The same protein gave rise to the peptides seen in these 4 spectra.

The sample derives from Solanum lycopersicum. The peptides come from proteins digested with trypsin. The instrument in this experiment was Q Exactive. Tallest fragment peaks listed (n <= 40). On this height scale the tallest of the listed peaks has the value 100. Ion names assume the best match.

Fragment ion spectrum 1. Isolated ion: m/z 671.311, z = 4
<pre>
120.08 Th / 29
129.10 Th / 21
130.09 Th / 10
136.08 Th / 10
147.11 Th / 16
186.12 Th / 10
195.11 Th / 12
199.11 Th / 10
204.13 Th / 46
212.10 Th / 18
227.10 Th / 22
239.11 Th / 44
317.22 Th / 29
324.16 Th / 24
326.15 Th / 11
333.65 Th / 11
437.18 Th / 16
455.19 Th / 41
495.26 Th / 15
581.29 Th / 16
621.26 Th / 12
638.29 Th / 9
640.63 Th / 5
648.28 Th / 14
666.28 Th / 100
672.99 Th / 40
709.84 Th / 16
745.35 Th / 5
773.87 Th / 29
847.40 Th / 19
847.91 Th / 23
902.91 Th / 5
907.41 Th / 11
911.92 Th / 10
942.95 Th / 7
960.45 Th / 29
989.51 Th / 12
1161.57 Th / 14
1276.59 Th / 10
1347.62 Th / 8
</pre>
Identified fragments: y1 (147.11); y2 (204.13); y3 (317.22); y9 (989.51); y9^2 (495.26); y11 (1161.57); y11^2 (581.29); y12 (1276.59); y13 (1347.62); y14^2 (709.84); y15^2 (745.35); y16^2 (773.87); y17^2 (847.40); y18^2 (911.92); y19^2 (960.45); y19^3 (640.63); y20^3 (672.99); b2 (239.11); b3 (326.15); b4 (455.19); b6 (666.28); b6^2 (333.65); y1-H2O (129.10); y1-NH3 (130.09); y2-H2O (186.12); y18-H2O^2 (902.91); b4-H2O (437.18); b6-H2O (648.28); a6 (638.29); internal PP (195.11); internal EP-CO (199.11); internal PN (212.10); internal EP (227.10); internal PPE (324.16); immonium F (120.08); y17^2 13C (847.91)
ID: THSEPNPPEFGAAADGDGDRNMVLGK
Estimated probability: 99%

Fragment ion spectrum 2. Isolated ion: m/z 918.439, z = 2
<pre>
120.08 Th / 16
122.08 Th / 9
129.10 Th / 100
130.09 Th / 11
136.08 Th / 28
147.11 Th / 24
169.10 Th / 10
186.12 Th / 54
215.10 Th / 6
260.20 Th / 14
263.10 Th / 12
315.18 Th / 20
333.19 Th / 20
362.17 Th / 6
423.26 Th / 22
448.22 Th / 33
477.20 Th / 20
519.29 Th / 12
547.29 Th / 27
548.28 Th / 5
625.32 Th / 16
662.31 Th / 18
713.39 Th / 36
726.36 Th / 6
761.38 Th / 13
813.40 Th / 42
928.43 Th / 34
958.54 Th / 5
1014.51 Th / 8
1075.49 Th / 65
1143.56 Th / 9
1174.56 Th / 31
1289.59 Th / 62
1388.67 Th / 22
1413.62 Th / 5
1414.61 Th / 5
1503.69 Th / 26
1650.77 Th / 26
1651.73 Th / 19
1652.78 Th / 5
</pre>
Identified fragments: y1 (147.11); y2 (260.20); y3 (423.26); y5 (625.32); y6 (726.36); y7 (813.40); y8 (928.43); y9 (1075.49); y10 (1174.56); y11 (1289.59); y12 (1388.67); y13 (1503.69); y14 (1650.77); b2 (186.12); b3 (333.19); b4 (448.22); b5 (547.29); b6 (662.31); b7 (761.38); b13 (1413.62); y1-H2O (129.10); y1-NH3 (130.09); b2-NH3 (169.10); b3-H2O (315.18); a5 (519.29); internal DV (215.10); internal FD (263.10); internal FDV (362.17); internal FDVD (477.20); immonium F (120.08); immonium Y (136.08)
ID: GKFDVDVFDSTSDYLK
Estimated probability: 99%

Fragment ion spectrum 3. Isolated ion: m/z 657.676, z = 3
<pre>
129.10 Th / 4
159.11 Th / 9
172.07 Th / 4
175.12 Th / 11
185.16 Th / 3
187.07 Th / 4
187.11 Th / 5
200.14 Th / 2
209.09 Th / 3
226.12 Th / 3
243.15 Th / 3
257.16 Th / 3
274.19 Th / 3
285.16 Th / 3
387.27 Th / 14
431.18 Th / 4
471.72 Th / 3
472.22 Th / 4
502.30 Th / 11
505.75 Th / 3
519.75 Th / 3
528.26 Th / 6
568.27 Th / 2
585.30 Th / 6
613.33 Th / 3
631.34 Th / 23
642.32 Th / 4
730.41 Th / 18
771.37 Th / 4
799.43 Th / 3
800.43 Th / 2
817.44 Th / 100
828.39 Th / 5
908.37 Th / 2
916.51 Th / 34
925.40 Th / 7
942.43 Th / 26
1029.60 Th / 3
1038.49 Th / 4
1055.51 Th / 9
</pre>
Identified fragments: y1 (175.12); y2 (274.19); y3 (387.27); y4 (502.30); y5 (631.34); y6 (730.41); y7 (817.44); y8 (916.51); y9 (1029.60); b2 (243.15); b4 (472.22); b5 (585.30); b6 (642.32); b7 (771.37); b8 (828.39); b9 (942.43); b9^2 (471.72); b10 (1055.51); b10^2 (528.26); y2-NH3 (257.16); y5-H2O (613.33); y7-H2O (799.43); b2-NH3 (226.12); b5-NH3 (568.27); b9-NH3 (925.40); b10-NH3 (1038.49); b10-NH3^2 (519.75); internal VS-CO (159.11); internal GN (172.07); internal GE (187.07); internal VS (187.11); internal NLG (285.16); internal SVED (431.18)
ID: NKDNLGEGNLVSVEDIVR
Estimated probability: 98%

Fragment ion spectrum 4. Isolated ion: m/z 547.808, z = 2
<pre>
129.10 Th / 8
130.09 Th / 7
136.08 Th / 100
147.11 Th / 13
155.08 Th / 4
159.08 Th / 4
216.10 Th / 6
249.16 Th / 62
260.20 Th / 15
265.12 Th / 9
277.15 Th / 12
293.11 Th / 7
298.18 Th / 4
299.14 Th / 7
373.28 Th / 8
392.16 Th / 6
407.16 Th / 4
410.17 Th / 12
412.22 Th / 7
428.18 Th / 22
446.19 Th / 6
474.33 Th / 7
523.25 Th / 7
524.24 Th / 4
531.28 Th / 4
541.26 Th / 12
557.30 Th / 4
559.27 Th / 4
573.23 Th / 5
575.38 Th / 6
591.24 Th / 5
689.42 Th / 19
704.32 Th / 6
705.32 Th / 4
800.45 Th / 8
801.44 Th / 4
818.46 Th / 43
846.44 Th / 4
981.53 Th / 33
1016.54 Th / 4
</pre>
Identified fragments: y1 (147.11); y2 (260.20); y3 (373.28); y4 (474.33); y5 (575.38); y6 (689.42); y7 (818.46); y8 (981.53); b2 (277.15); y1-H2O (129.10); y1-NH3 (130.09); y7-H2O (800.45); y7-NH3 (801.44); b6-H2O (704.32); a2 (249.16); internal NT (216.10); internal YE-CO (265.12); internal YE (293.11); internal YEN (407.16); internal ENTT (446.19); immonium Y (136.08)
ID: IYENTTIIK
Estimated probability: 99%

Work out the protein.
phosphoglucomutase (alpha-D-glucose-1,6-bisphosphate-dependent) (LOC101267885, A0A3Q7G087).

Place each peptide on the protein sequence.
IYENTTIIK (154-162), GKFDVDVFDSTSDYLK (188-203), THSEPNPPEFGAAADGDGDRNMVLGK (286-311), NKDNLGEGNLVSVEDIVR (417-434).

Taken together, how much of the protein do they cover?
69/583 residues (12%).